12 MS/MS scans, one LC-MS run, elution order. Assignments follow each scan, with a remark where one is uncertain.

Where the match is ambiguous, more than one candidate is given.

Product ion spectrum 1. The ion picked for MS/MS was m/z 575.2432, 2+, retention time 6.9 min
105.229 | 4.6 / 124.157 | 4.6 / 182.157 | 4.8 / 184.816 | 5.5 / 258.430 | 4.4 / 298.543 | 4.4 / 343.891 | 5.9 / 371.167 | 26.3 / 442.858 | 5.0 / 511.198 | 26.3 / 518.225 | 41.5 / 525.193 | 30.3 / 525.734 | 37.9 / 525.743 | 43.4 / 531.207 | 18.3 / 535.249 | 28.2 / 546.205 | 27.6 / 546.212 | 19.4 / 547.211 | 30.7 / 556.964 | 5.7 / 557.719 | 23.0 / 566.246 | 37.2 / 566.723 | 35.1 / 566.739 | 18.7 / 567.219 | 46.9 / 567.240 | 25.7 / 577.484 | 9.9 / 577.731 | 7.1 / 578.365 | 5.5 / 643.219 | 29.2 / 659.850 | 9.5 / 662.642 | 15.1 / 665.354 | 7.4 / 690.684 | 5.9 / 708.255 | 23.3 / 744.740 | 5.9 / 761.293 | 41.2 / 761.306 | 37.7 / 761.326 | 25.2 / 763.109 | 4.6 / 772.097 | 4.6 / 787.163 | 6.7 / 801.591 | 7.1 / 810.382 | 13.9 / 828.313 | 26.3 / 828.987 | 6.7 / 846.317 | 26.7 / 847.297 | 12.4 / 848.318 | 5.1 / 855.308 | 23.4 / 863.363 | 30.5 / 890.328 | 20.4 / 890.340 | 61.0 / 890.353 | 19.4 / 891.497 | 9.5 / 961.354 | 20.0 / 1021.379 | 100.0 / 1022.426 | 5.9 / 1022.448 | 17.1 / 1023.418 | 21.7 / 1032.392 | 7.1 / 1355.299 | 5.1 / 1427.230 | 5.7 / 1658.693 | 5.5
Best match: KMETNY[+79.9663]QR (secure)
Fragment annotation: y7 2+ = 511.198; y3 = 546.205; precursor-NH3 2+ = 566.723; y4-NH3 = 643.219; y5 = 761.293; b6 = 847.297; y6 = 890.340; y7 = 1021.379

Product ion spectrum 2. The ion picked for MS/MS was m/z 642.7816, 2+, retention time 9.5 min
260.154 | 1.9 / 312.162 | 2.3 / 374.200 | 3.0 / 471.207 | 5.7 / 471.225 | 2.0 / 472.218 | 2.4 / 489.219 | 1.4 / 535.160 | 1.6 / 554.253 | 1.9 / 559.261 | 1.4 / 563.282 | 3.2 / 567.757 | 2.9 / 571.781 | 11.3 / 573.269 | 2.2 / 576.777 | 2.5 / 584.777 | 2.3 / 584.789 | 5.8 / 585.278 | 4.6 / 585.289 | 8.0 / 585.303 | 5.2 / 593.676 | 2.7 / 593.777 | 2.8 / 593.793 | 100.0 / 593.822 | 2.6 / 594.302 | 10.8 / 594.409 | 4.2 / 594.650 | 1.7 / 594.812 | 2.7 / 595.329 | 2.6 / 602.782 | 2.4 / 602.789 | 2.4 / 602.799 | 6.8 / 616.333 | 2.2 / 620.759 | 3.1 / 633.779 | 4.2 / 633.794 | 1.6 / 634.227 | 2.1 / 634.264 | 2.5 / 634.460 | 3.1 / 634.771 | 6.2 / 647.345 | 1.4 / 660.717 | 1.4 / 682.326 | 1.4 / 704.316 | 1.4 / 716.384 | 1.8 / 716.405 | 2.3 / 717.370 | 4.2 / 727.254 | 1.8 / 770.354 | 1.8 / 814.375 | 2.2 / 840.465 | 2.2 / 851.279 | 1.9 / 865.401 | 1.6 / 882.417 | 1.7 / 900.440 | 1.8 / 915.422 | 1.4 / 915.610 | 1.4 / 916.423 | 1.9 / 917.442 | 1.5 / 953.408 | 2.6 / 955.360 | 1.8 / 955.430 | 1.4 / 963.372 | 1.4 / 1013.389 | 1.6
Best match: RMNSTGGQT[+79.9663]PR (uncertain) or RMNS[+79.9663]TGGQTPR (outside chance) or RMNST[+79.9663]GGQTPR (outside chance)
Localization is not certain.
Fragment annotation for the first candidate: a2 = 260.154; a3 = 374.200; b4-H2O = 471.207; b4 = 489.219; precursor-H3PO4 2+ = 593.793; precursor-H2O 2+ = 633.779; precursor-NH3 2+ = 634.264; b7 = 704.316; b8-H2O = 814.375; b9-H3PO4 = 915.422; b9 = 1013.389

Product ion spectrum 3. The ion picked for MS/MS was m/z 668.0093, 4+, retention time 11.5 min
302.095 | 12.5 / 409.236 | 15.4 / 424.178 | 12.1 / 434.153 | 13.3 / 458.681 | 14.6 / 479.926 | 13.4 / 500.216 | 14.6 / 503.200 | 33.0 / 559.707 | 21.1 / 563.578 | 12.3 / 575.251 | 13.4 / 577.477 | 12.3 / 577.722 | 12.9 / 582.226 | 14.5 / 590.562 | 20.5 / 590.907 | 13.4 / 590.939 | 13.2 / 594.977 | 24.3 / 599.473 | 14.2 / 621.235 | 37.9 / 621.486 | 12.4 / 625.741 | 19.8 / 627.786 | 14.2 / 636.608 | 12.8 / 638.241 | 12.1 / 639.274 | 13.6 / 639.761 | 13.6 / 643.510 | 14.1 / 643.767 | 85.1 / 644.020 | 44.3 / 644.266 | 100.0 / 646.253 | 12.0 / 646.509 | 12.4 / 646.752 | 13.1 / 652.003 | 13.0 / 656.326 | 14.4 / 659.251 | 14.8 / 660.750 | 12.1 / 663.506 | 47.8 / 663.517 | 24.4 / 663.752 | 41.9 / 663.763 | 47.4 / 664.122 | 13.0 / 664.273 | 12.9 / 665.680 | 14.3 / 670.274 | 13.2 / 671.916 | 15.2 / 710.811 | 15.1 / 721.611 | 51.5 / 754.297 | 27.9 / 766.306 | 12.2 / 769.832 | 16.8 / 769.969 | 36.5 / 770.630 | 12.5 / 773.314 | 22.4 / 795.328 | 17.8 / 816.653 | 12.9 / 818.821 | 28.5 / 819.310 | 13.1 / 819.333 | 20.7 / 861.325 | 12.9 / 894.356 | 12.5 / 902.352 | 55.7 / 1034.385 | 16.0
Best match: STSSHGTDEMESSSY[+79.9663]RDRS[+79.9663]PHR (outside chance) or STSSHGTDEMESS[+79.9663]SYRDRS[+79.9663]PHR (outside chance) or STSSHGTDEMES[+79.9663]SSYRDRS[+79.9663]PHR (outside chance) or STSSHGTDEMESSS[+79.9663]YRDRS[+79.9663]PHR (outside chance)
Localization is not certain.
Fragment annotation for the first candidate: y3 = 409.236; y6 2+ = 424.178; b5 = 500.216; y11 3+ = 503.200; precursor-H3PO4 4+ = 643.510; y21 4+ = 646.253; y21 4+ isotope = 646.509; precursor-H2O 4+ = 663.506; precursor-NH3 4+ = 663.752; precursor-H2O 4+ isotope = 663.763; y11 2+ = 754.297; y12-H3PO4 2+ = 769.832; b8 = 773.314; y12 2+ = 818.821; y21 3+ = 861.325; b9 = 902.352

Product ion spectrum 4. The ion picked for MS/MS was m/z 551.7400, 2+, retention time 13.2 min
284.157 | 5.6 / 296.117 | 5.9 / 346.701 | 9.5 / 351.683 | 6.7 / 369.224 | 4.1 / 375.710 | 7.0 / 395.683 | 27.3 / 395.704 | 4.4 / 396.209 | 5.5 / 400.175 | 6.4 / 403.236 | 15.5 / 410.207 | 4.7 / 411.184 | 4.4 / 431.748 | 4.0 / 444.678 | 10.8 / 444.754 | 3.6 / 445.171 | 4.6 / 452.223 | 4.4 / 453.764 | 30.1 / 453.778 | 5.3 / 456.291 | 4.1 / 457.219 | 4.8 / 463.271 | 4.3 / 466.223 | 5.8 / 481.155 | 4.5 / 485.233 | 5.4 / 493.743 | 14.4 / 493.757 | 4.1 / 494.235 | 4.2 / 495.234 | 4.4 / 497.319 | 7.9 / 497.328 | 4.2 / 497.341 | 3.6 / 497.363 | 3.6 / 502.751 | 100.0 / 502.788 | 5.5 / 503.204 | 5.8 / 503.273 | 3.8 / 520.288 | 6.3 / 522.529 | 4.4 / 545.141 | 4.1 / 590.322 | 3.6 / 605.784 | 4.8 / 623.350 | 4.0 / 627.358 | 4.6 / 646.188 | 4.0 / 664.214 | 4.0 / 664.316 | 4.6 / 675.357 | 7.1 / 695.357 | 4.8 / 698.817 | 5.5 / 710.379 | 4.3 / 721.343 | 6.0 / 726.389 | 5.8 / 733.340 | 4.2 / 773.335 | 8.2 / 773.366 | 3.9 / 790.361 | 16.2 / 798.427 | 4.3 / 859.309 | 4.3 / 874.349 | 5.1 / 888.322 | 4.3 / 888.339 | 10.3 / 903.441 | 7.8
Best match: TLS[+79.9663]GS[+79.9663]PRPK (secure)
Fragment annotation: b3-H3PO4 = 284.157; y7-H3PO4 2+ = 395.683; y7 2+ = 444.678; y8-H3PO4 2+ = 452.223; y4 = 497.319; precursor-H3PO4 2+ = 502.751; y5 = 664.316; y6 = 721.343; y7-H3PO4 = 790.361; b7 = 859.309; y7 = 888.339; y8-H3PO4 = 903.441

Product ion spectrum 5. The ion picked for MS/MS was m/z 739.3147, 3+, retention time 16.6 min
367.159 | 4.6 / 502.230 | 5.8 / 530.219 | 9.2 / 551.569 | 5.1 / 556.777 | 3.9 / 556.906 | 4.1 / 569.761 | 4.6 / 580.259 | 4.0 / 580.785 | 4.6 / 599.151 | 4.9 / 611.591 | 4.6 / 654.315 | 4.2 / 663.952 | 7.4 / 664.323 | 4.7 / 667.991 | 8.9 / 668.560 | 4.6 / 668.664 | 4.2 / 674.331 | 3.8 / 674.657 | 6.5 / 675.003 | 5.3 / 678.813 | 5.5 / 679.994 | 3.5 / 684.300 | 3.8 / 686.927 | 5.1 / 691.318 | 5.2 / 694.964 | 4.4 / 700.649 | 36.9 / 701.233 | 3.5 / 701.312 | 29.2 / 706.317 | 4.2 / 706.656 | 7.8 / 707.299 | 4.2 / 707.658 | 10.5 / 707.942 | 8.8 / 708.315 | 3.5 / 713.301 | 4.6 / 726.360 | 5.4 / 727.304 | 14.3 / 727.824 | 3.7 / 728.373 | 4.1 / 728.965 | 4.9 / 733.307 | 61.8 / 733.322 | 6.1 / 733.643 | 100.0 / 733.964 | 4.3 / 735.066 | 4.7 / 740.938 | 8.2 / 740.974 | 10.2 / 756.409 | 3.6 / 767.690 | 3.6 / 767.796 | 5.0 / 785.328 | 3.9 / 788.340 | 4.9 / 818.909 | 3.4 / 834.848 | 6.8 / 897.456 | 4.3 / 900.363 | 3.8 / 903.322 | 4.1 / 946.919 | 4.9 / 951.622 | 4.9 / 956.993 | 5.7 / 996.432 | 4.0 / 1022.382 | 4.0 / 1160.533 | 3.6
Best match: EPSAYQSSTRSPS[+79.9663]PY[+79.9663]SRR (outside chance) or EPSAYQSSTRS[+79.9663]PS[+79.9663]PYSRR (outside chance) or EPSAYQSSTRS[+79.9663]PSPY[+79.9663]SRR (outside chance) or EPSAYQSSTRSPS[+79.9663]PYS[+79.9663]RR (outside chance)
Localization is not certain.
Fragment annotation for the first candidate: b4-H2O = 367.159; b5-H2O = 530.219; precursor-H3PO4 3+ = 706.656; y11 2+ = 727.304; precursor-H2O 3+ = 733.307; precursor-NH3 3+ = 733.643; y13 2+ = 834.848; y7 = 1022.382

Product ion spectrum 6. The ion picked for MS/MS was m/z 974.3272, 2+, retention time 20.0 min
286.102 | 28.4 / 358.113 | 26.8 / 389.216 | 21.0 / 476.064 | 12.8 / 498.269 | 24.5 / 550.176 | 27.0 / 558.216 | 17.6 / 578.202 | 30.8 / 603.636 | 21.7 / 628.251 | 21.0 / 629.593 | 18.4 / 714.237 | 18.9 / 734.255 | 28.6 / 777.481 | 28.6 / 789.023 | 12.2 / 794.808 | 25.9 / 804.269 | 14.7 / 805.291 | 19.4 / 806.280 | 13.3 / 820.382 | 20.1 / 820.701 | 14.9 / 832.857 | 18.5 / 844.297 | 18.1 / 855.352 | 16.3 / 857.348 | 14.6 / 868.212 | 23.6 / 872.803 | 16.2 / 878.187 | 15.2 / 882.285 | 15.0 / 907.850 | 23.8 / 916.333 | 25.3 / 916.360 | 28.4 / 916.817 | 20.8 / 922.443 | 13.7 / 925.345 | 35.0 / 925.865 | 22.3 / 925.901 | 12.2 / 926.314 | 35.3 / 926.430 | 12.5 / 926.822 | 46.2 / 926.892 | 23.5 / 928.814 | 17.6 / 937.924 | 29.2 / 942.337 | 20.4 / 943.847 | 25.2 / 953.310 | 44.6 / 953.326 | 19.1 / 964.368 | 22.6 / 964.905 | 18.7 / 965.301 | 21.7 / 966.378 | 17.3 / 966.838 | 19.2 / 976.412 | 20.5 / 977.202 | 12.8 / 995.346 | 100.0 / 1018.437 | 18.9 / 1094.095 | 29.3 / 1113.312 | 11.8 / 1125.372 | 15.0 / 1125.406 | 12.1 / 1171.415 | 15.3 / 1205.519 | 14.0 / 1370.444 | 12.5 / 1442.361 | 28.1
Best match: MGGGGAM[+15.9949]NMGDPY[+79.9663]GS[+79.9663]GGQK (outside chance) or M[+15.9949]GGGGAMNMGDPY[+79.9663]GS[+79.9663]GGQK (outside chance)
Localization is not certain.
Fragment annotation for the first candidate: y4 = 389.216; b7 = 578.202; b8-CH4SO = 628.251; b9-H2O = 805.291; y8-H3PO4 = 855.352; precursor-H3PO4 2+ = 925.345; y8 = 953.310; b11 = 995.346; y10 = 1125.372; y12 = 1370.444

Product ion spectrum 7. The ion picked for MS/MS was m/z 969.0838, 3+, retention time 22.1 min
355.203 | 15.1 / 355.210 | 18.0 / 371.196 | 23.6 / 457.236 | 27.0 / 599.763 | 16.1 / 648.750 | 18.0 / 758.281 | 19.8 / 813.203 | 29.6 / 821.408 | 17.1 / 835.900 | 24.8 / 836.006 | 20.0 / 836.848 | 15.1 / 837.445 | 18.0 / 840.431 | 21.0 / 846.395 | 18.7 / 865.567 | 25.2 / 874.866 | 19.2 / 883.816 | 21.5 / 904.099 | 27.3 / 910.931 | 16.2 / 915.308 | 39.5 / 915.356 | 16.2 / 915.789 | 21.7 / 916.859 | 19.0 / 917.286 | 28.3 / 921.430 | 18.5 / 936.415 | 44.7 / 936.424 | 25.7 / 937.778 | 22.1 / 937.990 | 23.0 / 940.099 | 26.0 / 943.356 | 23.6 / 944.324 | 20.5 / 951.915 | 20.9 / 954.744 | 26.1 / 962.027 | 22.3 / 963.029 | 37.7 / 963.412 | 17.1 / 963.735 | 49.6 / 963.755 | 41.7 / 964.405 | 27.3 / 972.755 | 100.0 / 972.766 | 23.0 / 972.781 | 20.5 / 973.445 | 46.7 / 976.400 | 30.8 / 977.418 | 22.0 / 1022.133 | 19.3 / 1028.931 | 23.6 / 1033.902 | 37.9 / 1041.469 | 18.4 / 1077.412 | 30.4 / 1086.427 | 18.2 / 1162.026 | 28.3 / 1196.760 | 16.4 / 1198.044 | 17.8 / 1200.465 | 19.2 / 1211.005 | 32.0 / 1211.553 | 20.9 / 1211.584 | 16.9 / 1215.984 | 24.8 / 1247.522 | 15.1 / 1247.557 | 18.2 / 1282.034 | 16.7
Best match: VNEAAPEKPQDDSGT[+79.9663]AGGIS[+79.9663]STSASVNR (outside chance) or VNEAAPEKPQDDSGTAGGIS[+79.9663]S[+79.9663]TSASVNR (outside chance) or VNEAAPEKPQDDS[+79.9663]GTAGGIS[+79.9663]STSASVNR (outside chance) or VNEAAPEKPQDDSGTAGGIS[+79.9663]STS[+79.9663]ASVNR (outside chance)
Localization is not certain.
Fragment annotation for the first candidate: y8 = 821.408; b16-H2O 2+ = 836.848; precursor-H3PO4 3+ = 936.424; y20 2+ = 1033.902; b21-H2O 2+ = 1077.412; b21 2+ = 1086.427; y23 2+ = 1211.005; b24 2+ = 1215.984; y25 2+ = 1282.034

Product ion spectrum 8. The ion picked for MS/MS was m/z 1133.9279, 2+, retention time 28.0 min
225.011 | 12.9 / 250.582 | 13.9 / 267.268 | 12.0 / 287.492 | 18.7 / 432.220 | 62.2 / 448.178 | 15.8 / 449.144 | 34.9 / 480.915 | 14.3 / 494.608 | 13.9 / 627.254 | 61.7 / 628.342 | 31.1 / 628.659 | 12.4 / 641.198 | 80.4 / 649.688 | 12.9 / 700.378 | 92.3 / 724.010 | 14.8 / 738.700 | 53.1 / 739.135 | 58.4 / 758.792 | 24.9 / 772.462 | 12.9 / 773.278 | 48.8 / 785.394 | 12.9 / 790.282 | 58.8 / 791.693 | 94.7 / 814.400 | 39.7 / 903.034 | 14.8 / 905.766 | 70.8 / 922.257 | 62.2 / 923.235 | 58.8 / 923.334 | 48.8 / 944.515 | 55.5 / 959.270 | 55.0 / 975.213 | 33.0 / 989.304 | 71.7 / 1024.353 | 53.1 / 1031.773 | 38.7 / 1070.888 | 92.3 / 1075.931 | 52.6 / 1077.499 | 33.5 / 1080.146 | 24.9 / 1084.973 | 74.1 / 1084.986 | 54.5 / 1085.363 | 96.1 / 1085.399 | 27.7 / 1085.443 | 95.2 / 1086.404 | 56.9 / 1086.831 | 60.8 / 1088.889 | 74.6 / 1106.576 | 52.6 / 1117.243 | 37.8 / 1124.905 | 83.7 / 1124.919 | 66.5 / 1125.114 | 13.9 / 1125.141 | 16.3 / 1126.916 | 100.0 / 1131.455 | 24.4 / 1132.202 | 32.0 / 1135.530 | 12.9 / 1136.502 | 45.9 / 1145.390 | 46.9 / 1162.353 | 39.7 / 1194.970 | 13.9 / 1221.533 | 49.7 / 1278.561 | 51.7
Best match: S[+79.9663]SESSC[+57.0215]GVDGDYEDAELNPR (uncertain) or SSESS[+79.9663]C[+57.0215]GVDGDYEDAELNPR (outside chance)
Localization is not certain.
Fragment annotation for the first candidate: y5 = 628.342; y7 = 814.400; b9 = 989.304; precursor-H2O 2+ = 1124.919; y10 = 1221.533; y11 = 1278.561

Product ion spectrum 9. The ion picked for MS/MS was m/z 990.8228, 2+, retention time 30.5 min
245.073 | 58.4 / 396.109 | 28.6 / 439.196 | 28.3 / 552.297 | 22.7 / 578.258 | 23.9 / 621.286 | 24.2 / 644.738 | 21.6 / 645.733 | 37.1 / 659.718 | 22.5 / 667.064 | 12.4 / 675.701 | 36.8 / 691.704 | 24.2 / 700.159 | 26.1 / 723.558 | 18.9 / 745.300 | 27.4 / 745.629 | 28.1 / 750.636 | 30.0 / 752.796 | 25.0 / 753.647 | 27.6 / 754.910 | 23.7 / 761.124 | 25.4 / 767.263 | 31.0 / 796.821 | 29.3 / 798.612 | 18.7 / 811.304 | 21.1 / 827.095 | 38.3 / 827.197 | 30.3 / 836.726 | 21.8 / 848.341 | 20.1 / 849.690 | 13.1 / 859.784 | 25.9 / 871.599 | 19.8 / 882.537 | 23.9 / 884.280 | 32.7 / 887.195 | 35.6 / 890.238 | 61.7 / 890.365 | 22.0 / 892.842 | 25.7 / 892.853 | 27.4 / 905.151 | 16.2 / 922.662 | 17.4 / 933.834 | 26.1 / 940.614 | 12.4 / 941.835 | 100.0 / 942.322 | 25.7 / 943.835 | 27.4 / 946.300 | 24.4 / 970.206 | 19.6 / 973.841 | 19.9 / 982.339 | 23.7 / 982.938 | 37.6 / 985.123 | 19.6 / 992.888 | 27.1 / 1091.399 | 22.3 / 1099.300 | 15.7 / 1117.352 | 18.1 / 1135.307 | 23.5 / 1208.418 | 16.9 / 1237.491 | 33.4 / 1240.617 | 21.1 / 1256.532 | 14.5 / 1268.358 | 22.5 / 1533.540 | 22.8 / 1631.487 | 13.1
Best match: YFQIS[+79.9663]QDEDES[+79.9663]ESED (uncertain) or YFQIS[+79.9663]QDEDESES[+79.9663]ED (outside chance) or YFQISQDEDES[+79.9663]ES[+79.9663]ED (outside chance)
Localization is not certain.
Fragment annotation for the first candidate: y2-H2O = 245.073; b3 = 439.196; y7 = 890.238; precursor-H3PO4 2+ = 941.835; b8 = 1091.399; b10-H3PO4 = 1237.491; b12-H3PO4 = 1533.540; b12 = 1631.487

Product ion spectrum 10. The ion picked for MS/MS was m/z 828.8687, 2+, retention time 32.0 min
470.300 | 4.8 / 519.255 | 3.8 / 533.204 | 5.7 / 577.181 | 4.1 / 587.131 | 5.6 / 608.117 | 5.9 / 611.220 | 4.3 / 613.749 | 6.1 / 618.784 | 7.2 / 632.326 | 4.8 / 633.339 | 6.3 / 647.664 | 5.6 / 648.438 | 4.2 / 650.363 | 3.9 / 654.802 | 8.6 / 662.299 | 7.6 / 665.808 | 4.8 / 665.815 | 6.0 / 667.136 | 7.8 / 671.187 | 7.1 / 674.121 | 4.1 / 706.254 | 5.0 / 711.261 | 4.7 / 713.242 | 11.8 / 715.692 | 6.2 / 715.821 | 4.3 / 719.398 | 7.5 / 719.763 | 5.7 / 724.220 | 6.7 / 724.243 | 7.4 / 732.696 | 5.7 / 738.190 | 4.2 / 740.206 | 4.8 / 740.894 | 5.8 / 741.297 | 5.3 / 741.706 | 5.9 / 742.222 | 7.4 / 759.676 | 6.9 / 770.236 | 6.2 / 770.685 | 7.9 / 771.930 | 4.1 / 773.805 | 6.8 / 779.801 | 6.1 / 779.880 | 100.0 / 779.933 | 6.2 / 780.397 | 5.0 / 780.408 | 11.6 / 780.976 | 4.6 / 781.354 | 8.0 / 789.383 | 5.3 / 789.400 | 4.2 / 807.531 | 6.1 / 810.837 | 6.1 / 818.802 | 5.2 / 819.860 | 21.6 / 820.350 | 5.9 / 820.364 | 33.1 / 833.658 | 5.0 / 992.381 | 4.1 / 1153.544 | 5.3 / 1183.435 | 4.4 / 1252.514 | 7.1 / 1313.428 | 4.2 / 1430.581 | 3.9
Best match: KTGS[+79.9663]Y[+79.9663]GALAEITASK (uncertain) or KT[+79.9663]GSY[+79.9663]GALAEITASK (outside chance)
Localization is not certain.
Fragment annotation for the first candidate: y14-H3PO4 2+ = 715.821; y7 = 719.398; precursor-H3PO4 2+ = 779.880; precursor-H2O 2+ = 819.860; precursor-NH3 2+ = 820.350; precursor-H2O 2+ isotope = 820.364; b11-H3PO4 = 1153.544

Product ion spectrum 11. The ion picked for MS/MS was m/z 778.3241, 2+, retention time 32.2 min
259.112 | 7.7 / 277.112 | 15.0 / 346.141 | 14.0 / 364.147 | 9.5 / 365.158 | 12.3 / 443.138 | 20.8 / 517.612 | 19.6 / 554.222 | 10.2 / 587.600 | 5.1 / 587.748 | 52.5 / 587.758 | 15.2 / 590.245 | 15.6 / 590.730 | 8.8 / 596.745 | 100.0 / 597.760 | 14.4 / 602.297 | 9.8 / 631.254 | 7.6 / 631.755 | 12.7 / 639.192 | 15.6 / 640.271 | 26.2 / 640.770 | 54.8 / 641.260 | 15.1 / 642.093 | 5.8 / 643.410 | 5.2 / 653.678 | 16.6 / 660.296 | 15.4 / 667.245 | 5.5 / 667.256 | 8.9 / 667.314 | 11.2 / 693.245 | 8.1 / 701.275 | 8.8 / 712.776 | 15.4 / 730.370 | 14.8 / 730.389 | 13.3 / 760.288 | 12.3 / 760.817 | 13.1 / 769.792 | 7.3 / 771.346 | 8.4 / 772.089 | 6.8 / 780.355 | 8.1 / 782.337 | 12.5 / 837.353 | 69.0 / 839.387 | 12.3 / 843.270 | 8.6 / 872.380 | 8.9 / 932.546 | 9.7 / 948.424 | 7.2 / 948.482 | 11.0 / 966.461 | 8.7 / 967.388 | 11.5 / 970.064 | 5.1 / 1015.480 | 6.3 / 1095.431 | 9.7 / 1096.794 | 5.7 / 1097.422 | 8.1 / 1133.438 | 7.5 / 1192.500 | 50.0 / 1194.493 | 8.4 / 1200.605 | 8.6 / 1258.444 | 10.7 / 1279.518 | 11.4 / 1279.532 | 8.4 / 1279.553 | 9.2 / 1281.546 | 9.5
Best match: EFSPEEGLY[+79.9663]YNK (uncertain) or EFSPEEGLYY[+79.9663]NK (uncertain)
Localization is not certain.
Fragment annotation for the first candidate: b2-H2O = 259.112; b3-H2O = 346.141; b3 = 364.147; y9-H2O 2+ = 587.748; b5 = 590.245; y9 2+ = 596.745; y10-H2O 2+ = 631.254; y10-NH3 2+ = 631.755; y10 2+ = 640.271; y4 = 667.245; b6-H2O = 701.275; y6 = 837.353; y8 = 1095.431; y9 = 1192.500; y10 = 1279.518

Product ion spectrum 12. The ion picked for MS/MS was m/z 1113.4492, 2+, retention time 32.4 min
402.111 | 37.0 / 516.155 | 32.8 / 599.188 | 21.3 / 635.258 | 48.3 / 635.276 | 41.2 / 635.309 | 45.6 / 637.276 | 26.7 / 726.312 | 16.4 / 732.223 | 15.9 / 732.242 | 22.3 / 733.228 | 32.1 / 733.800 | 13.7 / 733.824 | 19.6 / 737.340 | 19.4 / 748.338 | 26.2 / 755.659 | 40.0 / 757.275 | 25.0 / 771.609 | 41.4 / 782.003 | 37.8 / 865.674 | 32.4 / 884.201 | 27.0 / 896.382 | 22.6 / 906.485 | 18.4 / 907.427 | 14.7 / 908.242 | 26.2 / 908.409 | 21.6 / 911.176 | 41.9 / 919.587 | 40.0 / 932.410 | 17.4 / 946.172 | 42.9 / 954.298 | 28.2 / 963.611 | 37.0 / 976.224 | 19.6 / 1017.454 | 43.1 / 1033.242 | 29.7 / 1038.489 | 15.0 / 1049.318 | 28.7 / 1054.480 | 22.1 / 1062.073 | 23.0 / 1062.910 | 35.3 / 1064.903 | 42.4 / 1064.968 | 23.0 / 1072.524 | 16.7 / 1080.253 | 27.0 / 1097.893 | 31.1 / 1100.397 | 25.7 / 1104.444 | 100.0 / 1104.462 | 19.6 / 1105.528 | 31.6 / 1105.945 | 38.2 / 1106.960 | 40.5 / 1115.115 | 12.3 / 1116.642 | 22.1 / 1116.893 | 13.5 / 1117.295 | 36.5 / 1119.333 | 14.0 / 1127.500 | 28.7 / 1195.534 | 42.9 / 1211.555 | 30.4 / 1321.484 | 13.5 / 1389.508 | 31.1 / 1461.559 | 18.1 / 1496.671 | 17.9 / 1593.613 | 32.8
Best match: TY[+79.9663]GNTDGPETGFSAIDTDER (probable)
Fragment annotation: b3 = 402.111; b4 = 516.155; b5-H2O = 599.188; y5 = 635.258; b6 = 732.223; y6 = 748.338; y18-H2O 2+ = 932.410; y19 2+ = 1062.910; precursor-H2O 2+ = 1104.444; y11 = 1211.555; b13-H2O = 1389.508

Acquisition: The biological material was derived from Homo sapiens. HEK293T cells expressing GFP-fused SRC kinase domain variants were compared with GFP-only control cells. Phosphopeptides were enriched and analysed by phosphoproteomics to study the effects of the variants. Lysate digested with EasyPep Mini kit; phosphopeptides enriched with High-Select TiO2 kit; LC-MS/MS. Conditions of this sample: strain: HEK293T; material: cell lysate; extract: TiO2 phosphopeptide enrichment. Proteolysis was carried out with trypsin.